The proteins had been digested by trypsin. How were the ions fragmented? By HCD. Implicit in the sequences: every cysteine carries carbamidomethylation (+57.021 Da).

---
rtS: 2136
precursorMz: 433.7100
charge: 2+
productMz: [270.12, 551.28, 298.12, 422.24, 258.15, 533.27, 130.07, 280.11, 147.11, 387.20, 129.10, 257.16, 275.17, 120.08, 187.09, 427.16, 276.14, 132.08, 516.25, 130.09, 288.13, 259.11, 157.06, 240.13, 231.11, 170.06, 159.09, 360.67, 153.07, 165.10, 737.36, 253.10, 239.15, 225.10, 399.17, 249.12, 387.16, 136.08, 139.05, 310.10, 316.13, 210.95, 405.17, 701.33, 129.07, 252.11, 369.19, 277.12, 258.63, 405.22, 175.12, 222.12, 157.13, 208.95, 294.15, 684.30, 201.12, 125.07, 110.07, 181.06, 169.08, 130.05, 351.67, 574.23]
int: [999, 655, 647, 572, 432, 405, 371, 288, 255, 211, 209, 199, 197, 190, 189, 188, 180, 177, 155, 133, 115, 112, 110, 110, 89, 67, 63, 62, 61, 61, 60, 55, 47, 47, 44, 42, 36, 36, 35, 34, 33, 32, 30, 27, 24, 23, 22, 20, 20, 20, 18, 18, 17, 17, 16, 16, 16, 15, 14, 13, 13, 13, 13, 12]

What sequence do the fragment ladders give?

The neutral mass is 865.405 Da for the 2+ precursor at m/z 433.7100.

y ions: C-terminus first, starting mass water plus a proton (19.018):
y1 147.11: +128.09 = K
y2 275.17: +128.06 = Q
y3 422.24: +147.07 = F
y4 551.28: +129.04 = E
y5 737.36: +186.08 = W
Subtract the last y ion from the whole peptide (MH+): 129.05 = E

For the matched peptide, EWEFQK, the calculated mass is 865.397 Da.

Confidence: 90%
Explained peaks:
F immonium	120.08
y(1)-H2O	129.10
y(1)-NH3	130.09
y(1)	147.11
W immonium	159.09
internal-EF-CO	249.12
y(2)-H2O	257.16
y(2)-NH3	258.15
internal-EF-H2O	259.11
y(2)	275.17
internal-FQ	276.14
internal-EF	277.12
a(2)	288.13
b(2)-H2O	298.12
b(2)	316.13
y(5)-NH3^2+	360.67
y(5)^2+	369.19
y(3)-NH3	405.22
y(3)	422.24
b(3)-H2O	427.16
y(4)-H2O	533.27
y(4)	551.28
b(4)-H2O	574.23
y(5)	737.36